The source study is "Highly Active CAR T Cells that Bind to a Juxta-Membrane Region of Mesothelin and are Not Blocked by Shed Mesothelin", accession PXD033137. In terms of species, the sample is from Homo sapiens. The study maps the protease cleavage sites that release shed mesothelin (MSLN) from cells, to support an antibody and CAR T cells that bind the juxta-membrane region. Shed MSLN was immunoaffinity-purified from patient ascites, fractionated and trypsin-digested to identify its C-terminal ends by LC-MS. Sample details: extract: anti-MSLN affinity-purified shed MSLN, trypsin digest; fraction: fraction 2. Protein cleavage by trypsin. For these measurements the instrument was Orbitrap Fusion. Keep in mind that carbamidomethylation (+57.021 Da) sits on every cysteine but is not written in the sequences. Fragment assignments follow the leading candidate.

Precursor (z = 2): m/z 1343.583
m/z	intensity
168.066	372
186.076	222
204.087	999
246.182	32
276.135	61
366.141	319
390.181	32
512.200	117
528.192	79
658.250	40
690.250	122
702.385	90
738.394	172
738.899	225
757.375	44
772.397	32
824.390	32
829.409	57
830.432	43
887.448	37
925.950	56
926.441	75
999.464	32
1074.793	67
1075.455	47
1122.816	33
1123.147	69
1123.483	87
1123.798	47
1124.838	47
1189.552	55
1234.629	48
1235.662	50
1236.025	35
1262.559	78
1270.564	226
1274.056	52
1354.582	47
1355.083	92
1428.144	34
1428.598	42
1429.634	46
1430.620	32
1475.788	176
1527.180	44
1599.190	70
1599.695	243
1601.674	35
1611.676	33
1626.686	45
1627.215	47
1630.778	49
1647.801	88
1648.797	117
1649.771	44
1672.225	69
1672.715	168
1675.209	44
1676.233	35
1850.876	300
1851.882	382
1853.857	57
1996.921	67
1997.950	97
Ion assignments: 246.182 is y_2 +VK; 772.397 is y_6; 829.409 is y_7 +G; 926.441 is y_8-NH3; 1075.455 is b_10-NH3; 168.066 is HexNAc-2H2O oxonium; 186.076 is HexNAc-H2O oxonium; 204.087 is HexNAc oxonium; 366.141 is HexHexNAc oxonium; 512.200 is HexHexNAcFuc oxonium; 528.192 is Hex2HexNAc oxonium; 824.390 is Y0++; 925.950 is Y1++; 1270.564 is Y5++; 1647.801 is Y0; 1850.876 is Y1; 1996.921 is Y1+Fuc; 276.135 is int(FQ); 1648.797 is Y0 isotope; 1851.882 is Y1 isotope
Peptide: LAFQNMN[+1038.3751]GSEYFVK
Match confidence: good
Modified residues: an N-glycan of composition HexNAc2Hex3Fuc1 on N7
Formula: C115H176N20O51S
Monoisotopic mass: 2685.1514 Da
Share of listed intensity explained: 55%
Protein: Mesothelin (MSLN, Q13421)
Residues: 490-503
Organism: Homo sapiens
Neutral mass: 2685.151 Da
Order not fixed by the main ion series: L1-N7, S9-F12, V13-K14